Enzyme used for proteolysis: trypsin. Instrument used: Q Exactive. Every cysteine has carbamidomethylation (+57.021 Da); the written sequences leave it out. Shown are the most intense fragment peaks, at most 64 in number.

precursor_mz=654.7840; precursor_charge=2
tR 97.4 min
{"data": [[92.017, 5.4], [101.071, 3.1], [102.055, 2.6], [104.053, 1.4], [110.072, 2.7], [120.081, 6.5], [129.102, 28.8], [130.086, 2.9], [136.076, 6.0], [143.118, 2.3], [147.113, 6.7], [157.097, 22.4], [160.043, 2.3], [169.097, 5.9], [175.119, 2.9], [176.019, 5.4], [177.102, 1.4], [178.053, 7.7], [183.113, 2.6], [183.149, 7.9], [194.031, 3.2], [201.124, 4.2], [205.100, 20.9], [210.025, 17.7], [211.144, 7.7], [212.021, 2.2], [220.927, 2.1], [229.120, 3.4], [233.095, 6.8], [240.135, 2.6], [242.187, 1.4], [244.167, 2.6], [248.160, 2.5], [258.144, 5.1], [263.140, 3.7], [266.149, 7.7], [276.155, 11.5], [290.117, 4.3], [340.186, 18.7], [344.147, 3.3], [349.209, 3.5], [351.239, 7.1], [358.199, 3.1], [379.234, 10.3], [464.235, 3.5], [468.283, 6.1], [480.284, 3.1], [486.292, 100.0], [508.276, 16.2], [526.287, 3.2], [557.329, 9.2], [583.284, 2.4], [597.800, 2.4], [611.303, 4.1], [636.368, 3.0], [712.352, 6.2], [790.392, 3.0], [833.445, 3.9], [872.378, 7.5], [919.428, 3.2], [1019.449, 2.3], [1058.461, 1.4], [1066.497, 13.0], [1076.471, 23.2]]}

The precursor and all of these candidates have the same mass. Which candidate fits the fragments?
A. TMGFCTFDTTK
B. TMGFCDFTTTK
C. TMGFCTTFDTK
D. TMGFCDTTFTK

Answer: A
Totals of matched b and y ions: 11 for A, 9 for B, 9 for C and 8 for D.

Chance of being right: 0.99
Marked peaks:
  147.113 y1
  248.160 y2
  349.209 y3
  464.235 y4
  611.303 y5
  712.352 y6
  872.378 y7
  1019.449 y8
  1076.471 y9
  233.095 b2
  290.117 b3
  129.102 y1-H2O
  130.086 y1-NH3
  1058.461 y9-H2O
  205.100 a2
  104.053 imm M
  120.081 imm F